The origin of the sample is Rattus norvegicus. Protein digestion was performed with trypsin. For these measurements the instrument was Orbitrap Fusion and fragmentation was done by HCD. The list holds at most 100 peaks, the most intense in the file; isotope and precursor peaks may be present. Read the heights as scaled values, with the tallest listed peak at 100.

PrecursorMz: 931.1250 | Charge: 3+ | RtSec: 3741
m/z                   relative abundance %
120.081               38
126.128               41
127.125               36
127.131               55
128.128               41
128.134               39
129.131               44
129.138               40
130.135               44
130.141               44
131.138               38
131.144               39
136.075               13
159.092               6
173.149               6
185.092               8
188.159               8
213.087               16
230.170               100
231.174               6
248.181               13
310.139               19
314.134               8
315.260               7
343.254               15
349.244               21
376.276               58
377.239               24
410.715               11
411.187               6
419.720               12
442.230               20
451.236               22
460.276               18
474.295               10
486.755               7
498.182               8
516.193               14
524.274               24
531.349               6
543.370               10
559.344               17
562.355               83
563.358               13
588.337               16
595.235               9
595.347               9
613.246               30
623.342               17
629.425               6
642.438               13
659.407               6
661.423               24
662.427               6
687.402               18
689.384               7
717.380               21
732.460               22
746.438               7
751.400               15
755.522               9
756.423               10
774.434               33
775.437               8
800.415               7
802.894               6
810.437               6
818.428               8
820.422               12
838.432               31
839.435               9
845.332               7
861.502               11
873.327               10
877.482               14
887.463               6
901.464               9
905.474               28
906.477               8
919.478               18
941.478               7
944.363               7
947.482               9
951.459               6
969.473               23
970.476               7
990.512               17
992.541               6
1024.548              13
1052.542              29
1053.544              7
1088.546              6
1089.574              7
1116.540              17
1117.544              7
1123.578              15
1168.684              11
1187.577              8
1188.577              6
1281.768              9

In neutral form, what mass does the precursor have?
2790.353 Da, from (m/z − 1.00728) × 3.

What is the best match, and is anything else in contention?
(+229.16)-FM(+15.99)VQSMFAPPDTSDMEAVWK(+229.16)
P(correct): 99%

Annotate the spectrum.
120.081 → Imm-F
126.128 → tag reporter
127.125 → tag reporter
127.131 → tag reporter
128.128 → tag reporter
128.134 → tag reporter
129.131 → tag reporter
129.138 → tag reporter
130.135 → tag reporter
130.141 → tag reporter
131.138 → tag reporter
131.144 → tag reporter
159.092 → Imm-W
230.170 → tag ion
231.174 → tag ion isotope
310.139 → internal PPD
314.134 → internal PDT
349.244 → a1+
376.276 → y1+
377.239 → b1+
411.187 → internal PPDT
460.276 → b2-CH4SO+
516.193 → internal PDTSD
524.274 → b2+
559.344 → b3-CH4SO+
562.355 → y2+
563.358 → y2+ isotope
595.347 → a3+
613.246 → internal PPDTSD
623.342 → b3+
661.423 → y3+
662.427 → y3+ isotope
687.402 → b4-CH4SO+
732.460 → y4+
751.400 → b4+
774.434 → b5-CH4SO+
775.437 → b5-CH4SO+ isotope
802.894 → y12++
810.437 → a5+
820.422 → b5-H2O+
838.432 → b5+
839.435 → b5+ isotope
861.502 → y5+
905.474 → b6-CH4SO+
906.477 → b6-CH4SO+ isotope
941.478 → a6+
951.459 → b6-H2O+
969.473 → b6+
970.476 → b6+ isotope
992.541 → y6+
1052.542 → b7-CH4SO+
1053.544 → b7-CH4SO+ isotope
1088.546 → a7+
1116.540 → b7+
1117.544 → b7+ isotope
1123.578 → b8-CH4SO+
1187.577 → b8+
1188.577 → b8+ isotope

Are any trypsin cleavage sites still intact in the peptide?
There are none.

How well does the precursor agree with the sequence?
The error is +2.1 ppm relative to the theoretical m/z of 931.1230.

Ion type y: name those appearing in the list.
y1, y2, y3, y4, y5, y6 and y12.